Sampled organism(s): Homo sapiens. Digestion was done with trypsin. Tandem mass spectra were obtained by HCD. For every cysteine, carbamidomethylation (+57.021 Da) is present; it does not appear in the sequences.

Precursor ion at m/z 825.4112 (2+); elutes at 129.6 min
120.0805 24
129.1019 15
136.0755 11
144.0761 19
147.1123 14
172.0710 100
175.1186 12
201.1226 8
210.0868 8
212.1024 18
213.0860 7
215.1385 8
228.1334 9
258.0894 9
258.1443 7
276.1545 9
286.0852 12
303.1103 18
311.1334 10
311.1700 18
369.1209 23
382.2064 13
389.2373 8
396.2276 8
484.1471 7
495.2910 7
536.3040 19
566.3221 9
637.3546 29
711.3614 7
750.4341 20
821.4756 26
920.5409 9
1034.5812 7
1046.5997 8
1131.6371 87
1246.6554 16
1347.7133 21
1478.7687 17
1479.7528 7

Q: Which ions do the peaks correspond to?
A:
147.1123,y1
276.1545,y2
389.2373,y3
536.3040,y4
637.3546,y5
750.4341,y6
821.4756,y7
920.5409,y8
1034.5812,y9
1131.6371,y10
566.3221,y10(2+)
1246.6554,y11
1347.7133,y12
1478.7687,y13
172.0710,b1
303.1103,b2
129.1019,y1-18
258.1443,y2-18
286.0852,b2-17
144.0761,a1
212.1024,internal PN
213.0860,internal DP
215.1385,internal LT
311.1700,internal PNV
382.2064,internal PNVA
495.2910,internal PNVAL
120.0805,imm. F

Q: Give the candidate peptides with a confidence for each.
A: [Carbamyl]-QMTDPNVALTFLEK (almost certain, 99%)